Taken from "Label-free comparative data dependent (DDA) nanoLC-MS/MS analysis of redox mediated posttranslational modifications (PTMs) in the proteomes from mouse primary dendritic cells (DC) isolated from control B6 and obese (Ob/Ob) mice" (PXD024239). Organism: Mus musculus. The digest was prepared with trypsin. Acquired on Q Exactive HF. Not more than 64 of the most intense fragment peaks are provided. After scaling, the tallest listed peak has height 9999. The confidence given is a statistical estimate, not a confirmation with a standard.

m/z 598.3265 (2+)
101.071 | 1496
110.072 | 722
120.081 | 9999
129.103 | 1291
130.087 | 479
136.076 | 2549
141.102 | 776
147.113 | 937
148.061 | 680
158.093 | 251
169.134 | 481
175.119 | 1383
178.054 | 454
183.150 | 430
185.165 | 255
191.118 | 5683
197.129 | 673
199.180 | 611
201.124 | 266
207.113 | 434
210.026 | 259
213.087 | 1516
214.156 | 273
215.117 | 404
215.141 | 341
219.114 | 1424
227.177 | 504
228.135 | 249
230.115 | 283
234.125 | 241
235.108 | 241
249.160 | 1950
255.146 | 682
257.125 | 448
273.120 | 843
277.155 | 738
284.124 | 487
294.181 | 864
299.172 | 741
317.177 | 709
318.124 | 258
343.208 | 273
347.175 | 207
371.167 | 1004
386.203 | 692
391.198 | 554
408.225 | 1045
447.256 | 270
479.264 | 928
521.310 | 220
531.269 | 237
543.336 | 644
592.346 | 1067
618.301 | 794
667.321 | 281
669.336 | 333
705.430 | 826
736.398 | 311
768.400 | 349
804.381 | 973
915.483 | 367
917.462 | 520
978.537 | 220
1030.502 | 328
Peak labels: Imm-F 120.081; a2 191.118; Imm-Q 101.071; b2 219.114; y1-H2O 129.103; y5 592.346; y3 408.225; y1 147.113; y4 479.264; y2 294.181; int(SGQ) 273.120; y6 705.430; int(GQI) 299.172; y2-NH3 277.155; int(SGQI) 386.203; int(IL-CO) 199.180; y3-NH3 391.198; int(IL) 227.177; y1-NH3 130.087; int(FS-CO) 207.113; int(FS) 235.108
Best hit: AFSGQILANFK, secure
Mods: none
Calculated monoisotopic mass: 1194.6397 Da
Precursor mass error: -1.1 ppm
Intensity explained: 56%
Bond coverage: 7 of 10
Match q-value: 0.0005
Protein match: Trifunctional enzyme subunit beta, mitochondrial (Hadhb, Q99JY0)
Residues whose order the peaks leave open: A1-F2, S3-Q5